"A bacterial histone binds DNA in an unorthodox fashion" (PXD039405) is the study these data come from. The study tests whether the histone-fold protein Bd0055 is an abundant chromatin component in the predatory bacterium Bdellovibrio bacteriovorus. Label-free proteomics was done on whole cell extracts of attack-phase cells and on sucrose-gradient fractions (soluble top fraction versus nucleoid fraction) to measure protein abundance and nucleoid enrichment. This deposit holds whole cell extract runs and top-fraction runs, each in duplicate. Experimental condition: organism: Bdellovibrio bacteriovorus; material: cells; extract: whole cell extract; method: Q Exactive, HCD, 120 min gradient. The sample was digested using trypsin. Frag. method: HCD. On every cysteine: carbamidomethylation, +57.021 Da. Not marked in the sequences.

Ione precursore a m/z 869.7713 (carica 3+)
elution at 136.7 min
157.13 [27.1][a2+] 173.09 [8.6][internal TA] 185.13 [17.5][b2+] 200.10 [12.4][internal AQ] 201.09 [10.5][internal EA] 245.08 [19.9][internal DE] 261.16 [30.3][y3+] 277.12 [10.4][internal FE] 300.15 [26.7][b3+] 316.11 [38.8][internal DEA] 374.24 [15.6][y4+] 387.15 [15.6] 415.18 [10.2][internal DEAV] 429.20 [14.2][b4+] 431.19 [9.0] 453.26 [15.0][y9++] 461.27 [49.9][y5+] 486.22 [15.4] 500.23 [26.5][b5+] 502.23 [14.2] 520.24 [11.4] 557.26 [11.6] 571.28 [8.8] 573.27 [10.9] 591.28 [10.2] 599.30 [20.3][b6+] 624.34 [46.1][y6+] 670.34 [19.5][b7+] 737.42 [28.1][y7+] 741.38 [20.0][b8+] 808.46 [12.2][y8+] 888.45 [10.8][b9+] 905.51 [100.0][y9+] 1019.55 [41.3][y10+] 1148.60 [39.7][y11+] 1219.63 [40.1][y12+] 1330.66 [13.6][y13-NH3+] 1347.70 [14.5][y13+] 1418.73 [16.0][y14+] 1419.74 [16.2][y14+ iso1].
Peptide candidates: {"ALDEAVAAFETAAQAENPALYSLGGK": "very high, 99%"}
Calculated mass: 2606.2864 Da
Bond coverage: 20 of 25
From protein: Cytochrome C biogenesis protein (B9G79_10845, A0A1Z3N992)
Residues: 206-231
Measured neutral mass: 2606.292 Da